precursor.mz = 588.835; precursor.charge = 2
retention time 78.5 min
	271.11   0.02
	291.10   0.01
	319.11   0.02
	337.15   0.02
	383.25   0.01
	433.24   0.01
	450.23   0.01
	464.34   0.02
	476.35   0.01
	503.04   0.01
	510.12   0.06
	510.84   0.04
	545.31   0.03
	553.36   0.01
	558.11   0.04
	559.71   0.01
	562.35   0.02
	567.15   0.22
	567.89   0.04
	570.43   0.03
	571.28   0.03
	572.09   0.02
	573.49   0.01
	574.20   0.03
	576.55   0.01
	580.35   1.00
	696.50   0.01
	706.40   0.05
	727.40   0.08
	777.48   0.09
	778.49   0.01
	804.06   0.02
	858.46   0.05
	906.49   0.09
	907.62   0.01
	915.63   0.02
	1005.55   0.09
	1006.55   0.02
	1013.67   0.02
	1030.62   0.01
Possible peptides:
1. (+43.01)-KVEAIEFAVK - leaning, 75%
2. K(+43.01)VEAIEFAVK - doubtful, 15%
Protein: Putative pyruvate, phosphate dikinase regulatory protein (yqfL, P54470); Location: 123-132; Precursor neutral mass: 1175.655 Da
Fragment matches for the leading candidate: 1005.55 = y9 | 777.48 = y7 | 906.49 = y8 | 706.40 = y6 | 1006.55 = y9 M+1 | 778.49 = y7 M+1 | 907.62 = y8 M+1

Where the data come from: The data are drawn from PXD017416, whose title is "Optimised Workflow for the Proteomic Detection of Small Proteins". The biological source of the sample is Bacillus subtilis subsp. subtilis str. 168. Sample details: strain: 168 trp+; material: cells; extract: Lys-C digest; method: LTQ Orbitrap Elite, CID. Spectra were acquired by CID fragmentation. Fragment tolerance: 0.5 m/z.